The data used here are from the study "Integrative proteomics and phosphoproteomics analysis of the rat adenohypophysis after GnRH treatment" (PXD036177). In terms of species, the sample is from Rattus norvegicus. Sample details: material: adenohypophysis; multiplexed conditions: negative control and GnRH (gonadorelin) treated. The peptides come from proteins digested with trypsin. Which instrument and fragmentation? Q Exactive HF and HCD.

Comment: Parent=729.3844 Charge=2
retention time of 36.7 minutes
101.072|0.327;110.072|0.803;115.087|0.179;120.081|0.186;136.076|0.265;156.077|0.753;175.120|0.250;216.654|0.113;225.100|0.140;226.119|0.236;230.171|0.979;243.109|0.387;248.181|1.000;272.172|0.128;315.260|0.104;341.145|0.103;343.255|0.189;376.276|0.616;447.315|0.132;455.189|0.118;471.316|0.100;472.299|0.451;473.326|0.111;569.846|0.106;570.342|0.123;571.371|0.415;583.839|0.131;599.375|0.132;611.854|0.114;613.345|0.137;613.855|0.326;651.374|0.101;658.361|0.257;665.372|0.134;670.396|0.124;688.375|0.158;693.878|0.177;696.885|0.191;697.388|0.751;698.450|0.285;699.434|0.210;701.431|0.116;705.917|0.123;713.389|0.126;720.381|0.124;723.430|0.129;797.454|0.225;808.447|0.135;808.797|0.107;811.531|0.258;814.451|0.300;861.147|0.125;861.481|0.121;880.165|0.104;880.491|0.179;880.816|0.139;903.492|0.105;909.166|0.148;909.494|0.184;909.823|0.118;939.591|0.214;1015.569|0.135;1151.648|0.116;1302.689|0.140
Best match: [TMT6plex]-LQQVLQM[Oxidation]ESH [confident, 99%]
Modifications: a TMT 6/10/11-plex tag on the N-terminus and oxidation on M7
Calculated mass: 1456.7547 Da
Precursor error: -0.3 ppm
Explained intensity: 41%
Bonds covered: 8 of 9
Species: Rattus norvegicus
Neutral mass: 1456.754 Da
Cleavage: one end was not made by the enzyme
Order not fixed by the main ion series: M7-E8
Fragment ions: 230.17 -> whole tag, 110.07 -> immonium H, 156.08 -> y1, 697.39 -> precursor-CH4SO(2+), 571.37 -> a3, 243.11 -> y2, 101.07 -> immonium Q, 698.45 -> b4, 811.53 -> b5, 939.59 -> b6, 343.26 -> b1, 225.10 -> y2-H2O, 1302.69 -> b9, 599.38 -> b3, 720.38 -> precursor-H2O(2+), 455.19 -> y4-CH4SO, 315.26 -> a1, 471.32 -> b2